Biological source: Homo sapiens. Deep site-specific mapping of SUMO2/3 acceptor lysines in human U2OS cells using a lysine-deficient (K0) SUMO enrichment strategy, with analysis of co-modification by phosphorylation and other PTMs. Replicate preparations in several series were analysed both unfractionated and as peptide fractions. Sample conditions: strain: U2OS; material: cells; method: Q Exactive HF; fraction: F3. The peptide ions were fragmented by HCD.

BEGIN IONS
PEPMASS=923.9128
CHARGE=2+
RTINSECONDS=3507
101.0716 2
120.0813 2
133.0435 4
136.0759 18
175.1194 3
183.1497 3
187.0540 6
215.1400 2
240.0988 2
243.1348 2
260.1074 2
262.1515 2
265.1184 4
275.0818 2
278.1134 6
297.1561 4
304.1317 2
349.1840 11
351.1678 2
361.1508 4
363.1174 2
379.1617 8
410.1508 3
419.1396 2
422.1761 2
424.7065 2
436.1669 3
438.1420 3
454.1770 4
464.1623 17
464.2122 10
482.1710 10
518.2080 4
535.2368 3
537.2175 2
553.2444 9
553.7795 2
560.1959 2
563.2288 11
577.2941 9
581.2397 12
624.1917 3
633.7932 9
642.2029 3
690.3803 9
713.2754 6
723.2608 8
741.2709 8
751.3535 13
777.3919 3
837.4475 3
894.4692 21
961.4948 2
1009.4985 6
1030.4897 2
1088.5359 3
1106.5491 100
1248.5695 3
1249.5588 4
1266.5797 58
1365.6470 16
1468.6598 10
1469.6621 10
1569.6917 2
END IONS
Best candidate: GYTC[+57.0215]VC[+57.0215]PDGFLLDSSR 99%
Modified residues: carbamidomethylation on C4 and carbamidomethylation on C6
Chemical formula: C78H119N21O27S2
Calculated mass: 1845.8026 Da
Error: +4.6 ppm
From protein: Latent-transforming growth factor beta-binding protein 4 (LTBP4, Q8N2S1)
Protein positions: 378-393
Precursor neutral mass: 1845.811 Da
Order not fixed by the main ion series: G1-C4
Annotated peaks: y1+ = 175.1194; y2+ = 262.1515; y3+ = 349.1840; y4+ = 464.2122; y5+ = 577.2941; y6+ = 690.3803; y7+ = 837.4475; y8+ = 894.4692; y9+ = 1009.4985; y10+ = 1106.5491; y10++ = 553.7795; y11+ = 1266.5797; y11++ = 633.7932; y12+ = 1365.6470; b4+ = 482.1710; b5+ = 581.2397; b6+ = 741.2709; y10-H2O+ = 1088.5359; y11-H2O+ = 1248.5695; y11-NH3+ = 1249.5588; b3-H2O+ = 304.1317; b4-H2O+ = 464.1623; b5-H2O+ = 563.2288; b6-H2O+ = 723.2608; a4+ = 454.1770; a5+ = 553.2444; a6+ = 713.2754; internal C[+57.0215]V = 260.1074; internal YT = 265.1184; imm. F = 120.0813; imm. C(cam) = 133.0435; imm. Y = 136.0759